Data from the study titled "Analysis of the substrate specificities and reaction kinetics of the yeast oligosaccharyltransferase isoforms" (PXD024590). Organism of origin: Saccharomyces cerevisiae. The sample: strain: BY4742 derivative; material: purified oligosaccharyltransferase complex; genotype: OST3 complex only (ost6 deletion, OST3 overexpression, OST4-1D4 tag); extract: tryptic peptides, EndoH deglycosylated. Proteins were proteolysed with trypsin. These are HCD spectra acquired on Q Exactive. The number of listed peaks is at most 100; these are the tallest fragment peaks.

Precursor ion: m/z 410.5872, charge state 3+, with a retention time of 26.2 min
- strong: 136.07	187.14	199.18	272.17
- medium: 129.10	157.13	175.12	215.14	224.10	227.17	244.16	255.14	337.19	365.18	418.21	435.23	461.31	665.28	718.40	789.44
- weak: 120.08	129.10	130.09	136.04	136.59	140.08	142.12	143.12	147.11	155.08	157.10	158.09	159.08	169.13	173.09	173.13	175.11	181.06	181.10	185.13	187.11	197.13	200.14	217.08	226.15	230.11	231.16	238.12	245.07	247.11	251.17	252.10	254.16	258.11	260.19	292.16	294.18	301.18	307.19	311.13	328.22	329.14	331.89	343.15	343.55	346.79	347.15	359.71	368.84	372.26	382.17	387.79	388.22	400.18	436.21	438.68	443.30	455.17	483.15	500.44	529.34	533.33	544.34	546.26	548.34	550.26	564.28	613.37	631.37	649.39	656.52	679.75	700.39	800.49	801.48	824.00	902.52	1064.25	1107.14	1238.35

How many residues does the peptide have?
Peptide length = 12 residues.

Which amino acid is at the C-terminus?
Lysine (K)

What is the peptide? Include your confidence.
TLILASSTAKPK (confident, 99%)

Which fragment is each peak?
y1-H2O 129.10
y1-NH3 130.09
y1 147.11
a2 187.14
b2-H2O 197.13
b2 215.14
y2-H2O 226.15
y2 244.16
internal TAK 301.18
y6-H2O²⁺ 307.19
b3 328.22
internal ASST 347.15
y7²⁺ 359.71
y3 372.26
internal STAK 388.22
y4 443.30
y5 544.34
y6-H2O 613.37
y6 631.37
y7-H2O 700.39
y7 718.40
y8 789.44
y9 902.52

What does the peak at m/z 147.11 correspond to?
m/z 147.11 is labelled y1, which refers to the last residue (K), charge 1+.

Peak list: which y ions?
y1, y2, y3, y4, y5, y6, y7, y8 and y9.

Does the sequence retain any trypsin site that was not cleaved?
No missed cleavages.